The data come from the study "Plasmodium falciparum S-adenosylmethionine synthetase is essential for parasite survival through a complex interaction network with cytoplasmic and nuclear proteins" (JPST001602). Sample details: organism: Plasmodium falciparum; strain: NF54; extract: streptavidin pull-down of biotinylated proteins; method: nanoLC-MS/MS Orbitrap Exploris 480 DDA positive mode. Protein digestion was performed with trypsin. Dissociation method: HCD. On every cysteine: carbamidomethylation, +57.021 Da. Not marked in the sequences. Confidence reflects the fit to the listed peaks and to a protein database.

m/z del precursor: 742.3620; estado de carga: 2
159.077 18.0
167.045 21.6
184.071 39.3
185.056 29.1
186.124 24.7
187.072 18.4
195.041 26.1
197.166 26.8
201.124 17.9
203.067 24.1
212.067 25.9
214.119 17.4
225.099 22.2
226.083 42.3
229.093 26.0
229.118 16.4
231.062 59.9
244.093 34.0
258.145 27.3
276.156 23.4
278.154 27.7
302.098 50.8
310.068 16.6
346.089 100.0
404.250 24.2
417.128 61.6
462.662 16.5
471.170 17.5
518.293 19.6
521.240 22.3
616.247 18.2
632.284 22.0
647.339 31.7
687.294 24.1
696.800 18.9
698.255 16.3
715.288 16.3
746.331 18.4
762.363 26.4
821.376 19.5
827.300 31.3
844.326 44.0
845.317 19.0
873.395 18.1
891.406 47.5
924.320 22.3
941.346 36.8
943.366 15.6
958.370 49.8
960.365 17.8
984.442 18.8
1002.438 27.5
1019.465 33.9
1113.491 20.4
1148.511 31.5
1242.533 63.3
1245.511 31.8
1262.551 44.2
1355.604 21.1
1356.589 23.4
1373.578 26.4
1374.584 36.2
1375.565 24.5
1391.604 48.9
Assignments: 278.154 [y2 +MK], 521.240 [y4 +NE], 821.376 [y7 +NSV], 984.442 [y8 +Y], 1113.491 [y9 +E], 1242.533 [y10 +E], 1355.604 [y11 +I]
Interpretation: KIEEYNSVNEMK (confidence 0.90)
Molecular formula: C63H102N16O23S
Calculated mass: 1482.7024 Da
Precursor mass error: +4.7 ppm
Share of listed intensity explained: 10%
Backbone bonds with an ion: 7 of 11
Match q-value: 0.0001
Stretches of unproven order: N6-V8, N9-E10, M11-K12